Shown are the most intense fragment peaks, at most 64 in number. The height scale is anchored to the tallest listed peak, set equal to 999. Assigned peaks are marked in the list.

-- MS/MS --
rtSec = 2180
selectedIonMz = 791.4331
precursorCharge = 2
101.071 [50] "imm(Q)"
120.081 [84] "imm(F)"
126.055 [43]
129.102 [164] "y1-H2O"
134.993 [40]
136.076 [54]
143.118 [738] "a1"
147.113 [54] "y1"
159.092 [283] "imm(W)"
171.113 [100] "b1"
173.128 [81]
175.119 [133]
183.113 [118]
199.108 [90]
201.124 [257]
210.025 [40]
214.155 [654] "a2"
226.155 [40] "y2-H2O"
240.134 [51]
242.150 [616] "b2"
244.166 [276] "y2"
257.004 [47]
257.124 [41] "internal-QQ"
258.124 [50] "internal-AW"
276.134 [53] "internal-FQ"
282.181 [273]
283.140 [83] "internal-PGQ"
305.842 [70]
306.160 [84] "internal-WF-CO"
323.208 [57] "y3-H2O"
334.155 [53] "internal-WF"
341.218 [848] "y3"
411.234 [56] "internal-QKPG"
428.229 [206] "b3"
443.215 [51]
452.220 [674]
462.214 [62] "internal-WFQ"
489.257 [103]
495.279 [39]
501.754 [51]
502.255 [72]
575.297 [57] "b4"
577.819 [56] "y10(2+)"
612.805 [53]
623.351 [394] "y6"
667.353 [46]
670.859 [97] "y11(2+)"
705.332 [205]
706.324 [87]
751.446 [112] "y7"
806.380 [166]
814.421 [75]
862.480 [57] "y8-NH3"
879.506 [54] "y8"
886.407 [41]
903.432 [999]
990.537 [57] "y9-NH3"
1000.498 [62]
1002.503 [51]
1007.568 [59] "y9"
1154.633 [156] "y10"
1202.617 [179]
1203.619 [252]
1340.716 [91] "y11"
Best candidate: [+57.0215]-LAWFQQKPGQPPK (good)
Modifications: carbamidomethylation on the N-terminus
Chemical formula: C75H112N20O18
Mass error: +3.3 ppm
Backbone bonds with an ion: 10 of 12
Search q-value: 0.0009

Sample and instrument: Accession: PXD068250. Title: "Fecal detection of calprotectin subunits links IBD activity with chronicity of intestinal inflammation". The sample is from Homo sapiens. Cleaved with trypsin. Instrument: Orbitrap Eclipse; fragmentation: HCD.